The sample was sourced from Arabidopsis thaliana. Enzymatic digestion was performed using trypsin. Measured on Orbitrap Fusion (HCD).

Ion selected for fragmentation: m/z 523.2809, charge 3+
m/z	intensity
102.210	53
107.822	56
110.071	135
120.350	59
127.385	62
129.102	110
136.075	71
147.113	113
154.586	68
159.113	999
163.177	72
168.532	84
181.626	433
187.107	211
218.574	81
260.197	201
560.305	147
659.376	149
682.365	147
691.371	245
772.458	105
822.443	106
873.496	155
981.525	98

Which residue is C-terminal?
It is lysine (K).

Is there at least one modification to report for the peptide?
No, none.

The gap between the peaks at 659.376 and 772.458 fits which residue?
Here the gap is 113.082, a match for leucine or isoleucine (L/I) with its residue mass of 113.084.

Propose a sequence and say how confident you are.
SVEELHTLVGGADIK
Posterior probability: 99%

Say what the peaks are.
110.071 (H immonium), 129.102 (y1-H2O), 147.113 (y1), 159.113 (a2), 187.107 (b2), 260.197 (y2), 560.305 (y6), 659.376 (y7), 682.365 (y13-H2O++), 691.371 (y13++), 772.458 (y8)

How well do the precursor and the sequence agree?
Using the theoretical m/z of 523.2824, one obtains an error of -2.8 ppm.

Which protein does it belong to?
Brefeldin A-inhibited guanine nucleotide-exchange protein 5 (BIG5, F4IXW2), residues 290 to 304 (shared; other genes: 4).

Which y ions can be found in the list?
y1, y2, y6, y7, y8 and y13.